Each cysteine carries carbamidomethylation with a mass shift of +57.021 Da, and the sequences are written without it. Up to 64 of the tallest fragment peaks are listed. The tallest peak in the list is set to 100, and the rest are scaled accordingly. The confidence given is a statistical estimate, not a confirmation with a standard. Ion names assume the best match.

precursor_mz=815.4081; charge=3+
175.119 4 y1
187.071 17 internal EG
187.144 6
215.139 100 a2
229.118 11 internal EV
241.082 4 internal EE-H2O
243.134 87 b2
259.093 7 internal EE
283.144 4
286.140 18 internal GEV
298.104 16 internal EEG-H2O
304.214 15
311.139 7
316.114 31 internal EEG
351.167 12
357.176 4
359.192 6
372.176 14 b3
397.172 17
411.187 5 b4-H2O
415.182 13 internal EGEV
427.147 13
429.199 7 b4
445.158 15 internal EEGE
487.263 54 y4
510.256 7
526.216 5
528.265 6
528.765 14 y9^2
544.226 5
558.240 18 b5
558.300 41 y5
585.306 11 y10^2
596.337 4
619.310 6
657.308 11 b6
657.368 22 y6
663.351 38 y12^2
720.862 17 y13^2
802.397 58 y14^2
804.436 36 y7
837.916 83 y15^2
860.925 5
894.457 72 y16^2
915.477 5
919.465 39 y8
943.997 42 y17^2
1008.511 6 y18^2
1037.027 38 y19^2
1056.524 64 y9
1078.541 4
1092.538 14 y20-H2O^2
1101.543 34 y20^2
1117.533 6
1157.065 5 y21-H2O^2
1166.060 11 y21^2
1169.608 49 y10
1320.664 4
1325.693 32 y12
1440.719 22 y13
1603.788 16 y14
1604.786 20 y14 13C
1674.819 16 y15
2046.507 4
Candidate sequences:
* IEEGEVLAYDGVLHDFVAPQSR: 99%
Modified residues: none
Precursor error: +0.2 ppm
Matched intensity: 90%
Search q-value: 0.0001
Neutral mass: 2443.202 Da

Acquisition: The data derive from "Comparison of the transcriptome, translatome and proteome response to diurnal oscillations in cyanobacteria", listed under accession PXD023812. The sample was prepared from Synechocystis sp. PCC 6803 substr. GT-I. The study asks why oscillating transcription under day-night cycles does not translate into oscillating protein levels in cyanobacteria. Synechocystis sp. PCC 6803 was grown in a turbidostat photobioreactor under an artificial sinusoidal day-night light regime and sampled at five diurnal time points in duplicate. The runs are the shotgun proteomics layer of a transcriptome, translatome and proteome comparison. The sample: strain: PCC 6803 substrain GT-I; material: cells; medium: BG-11; setting: turbidostat photobioreactor, artificial day-night light regime, 7% CO2. enzyme=trypsin. Acquired on Q Exactive HF with HCD.